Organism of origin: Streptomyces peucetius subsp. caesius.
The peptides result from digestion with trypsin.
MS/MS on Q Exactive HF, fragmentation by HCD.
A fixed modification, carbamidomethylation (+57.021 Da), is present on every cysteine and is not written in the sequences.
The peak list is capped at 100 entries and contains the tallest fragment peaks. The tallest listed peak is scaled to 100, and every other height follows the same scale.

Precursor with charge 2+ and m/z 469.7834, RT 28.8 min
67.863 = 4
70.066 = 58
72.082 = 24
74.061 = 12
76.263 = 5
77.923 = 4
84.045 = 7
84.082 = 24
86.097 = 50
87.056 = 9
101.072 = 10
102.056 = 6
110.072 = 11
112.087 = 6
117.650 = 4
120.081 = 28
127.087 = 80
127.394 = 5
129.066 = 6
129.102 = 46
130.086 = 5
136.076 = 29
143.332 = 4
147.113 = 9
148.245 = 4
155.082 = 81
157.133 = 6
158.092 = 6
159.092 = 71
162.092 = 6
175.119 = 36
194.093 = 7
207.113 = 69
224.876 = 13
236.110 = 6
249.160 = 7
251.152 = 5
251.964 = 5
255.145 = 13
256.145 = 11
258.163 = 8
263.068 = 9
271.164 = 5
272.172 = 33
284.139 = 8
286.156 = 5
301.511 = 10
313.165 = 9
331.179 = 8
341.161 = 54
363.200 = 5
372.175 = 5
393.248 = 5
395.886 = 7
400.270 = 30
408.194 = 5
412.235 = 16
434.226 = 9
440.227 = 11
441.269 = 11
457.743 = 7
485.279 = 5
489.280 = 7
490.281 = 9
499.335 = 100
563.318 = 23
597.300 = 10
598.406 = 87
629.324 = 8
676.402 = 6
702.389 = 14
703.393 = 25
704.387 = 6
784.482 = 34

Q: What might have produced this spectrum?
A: GPWVVKPR
Posterior probability: 99%
Alternatives: n/a

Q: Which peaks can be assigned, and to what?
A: 70.066 [immonium P]; 72.082 [immonium V]; 84.082 [immonium K-NH3]; 112.087 [immonium R-NH3]; 127.087 [a(2)]; 155.082 [b(2)]; 158.092 [y(1)-NH3]; 159.092 [immonium W]; 175.119 [y(1)]; 255.145 [y(2)-NH3]; 256.145 [internal-PW-CO]; 258.163 [internal-WV-CO]; 272.172 [y(2)]; 284.139 [internal-PW]; 286.156 [internal-WV]; 313.165 [a(3)]; 341.161 [b(3)]; 400.270 [y(3)]; 412.235 [a(4)]; 440.227 [b(4)]; 441.269 [y(7)++]; 499.335 [y(4)]; 598.406 [y(5)]; 784.482 [y(6)]